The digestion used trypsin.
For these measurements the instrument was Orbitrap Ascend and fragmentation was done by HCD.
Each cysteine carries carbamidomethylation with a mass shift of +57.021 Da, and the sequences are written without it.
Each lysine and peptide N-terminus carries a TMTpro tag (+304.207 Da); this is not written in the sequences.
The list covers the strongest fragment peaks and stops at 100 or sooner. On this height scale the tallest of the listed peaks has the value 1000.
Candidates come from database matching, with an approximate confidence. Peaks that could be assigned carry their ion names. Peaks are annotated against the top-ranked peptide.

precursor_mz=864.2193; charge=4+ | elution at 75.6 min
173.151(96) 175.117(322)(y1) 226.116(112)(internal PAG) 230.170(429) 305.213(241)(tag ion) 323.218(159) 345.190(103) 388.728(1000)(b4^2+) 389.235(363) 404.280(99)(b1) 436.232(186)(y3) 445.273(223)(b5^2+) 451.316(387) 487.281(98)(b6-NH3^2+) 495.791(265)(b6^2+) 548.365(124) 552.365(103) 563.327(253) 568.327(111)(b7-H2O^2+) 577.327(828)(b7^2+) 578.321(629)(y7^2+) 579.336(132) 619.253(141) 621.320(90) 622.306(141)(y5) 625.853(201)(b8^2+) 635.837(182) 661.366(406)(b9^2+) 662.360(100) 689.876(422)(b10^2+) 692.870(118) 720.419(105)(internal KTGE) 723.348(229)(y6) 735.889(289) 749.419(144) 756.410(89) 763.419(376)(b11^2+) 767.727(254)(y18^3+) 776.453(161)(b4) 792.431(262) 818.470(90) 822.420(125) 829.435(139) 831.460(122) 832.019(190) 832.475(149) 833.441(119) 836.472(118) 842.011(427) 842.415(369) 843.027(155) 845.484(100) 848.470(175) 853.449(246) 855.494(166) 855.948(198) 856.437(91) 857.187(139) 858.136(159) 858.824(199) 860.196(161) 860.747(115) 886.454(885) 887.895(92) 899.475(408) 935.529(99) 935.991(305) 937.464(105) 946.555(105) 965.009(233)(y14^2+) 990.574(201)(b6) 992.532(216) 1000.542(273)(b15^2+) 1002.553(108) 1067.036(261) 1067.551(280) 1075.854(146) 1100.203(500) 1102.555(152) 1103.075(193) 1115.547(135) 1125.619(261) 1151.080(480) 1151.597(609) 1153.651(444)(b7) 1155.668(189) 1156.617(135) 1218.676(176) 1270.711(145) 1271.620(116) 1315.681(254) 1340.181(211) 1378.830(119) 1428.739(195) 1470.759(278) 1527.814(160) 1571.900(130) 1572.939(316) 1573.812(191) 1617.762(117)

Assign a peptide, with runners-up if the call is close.
VRTDITYPAGFM(+15.99)DVISIVKTGENFR, probability 99%

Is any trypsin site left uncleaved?
Yes, 2: after R2 and K19.

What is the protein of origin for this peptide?
40S ribosomal protein S4 (A0AAA9SFF4, Bos taurus), residues 76 to 100.

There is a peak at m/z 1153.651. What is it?
At m/z 1153.651 the ion is b7, which denotes the first 7 residues (VRTDITY), charge 1+.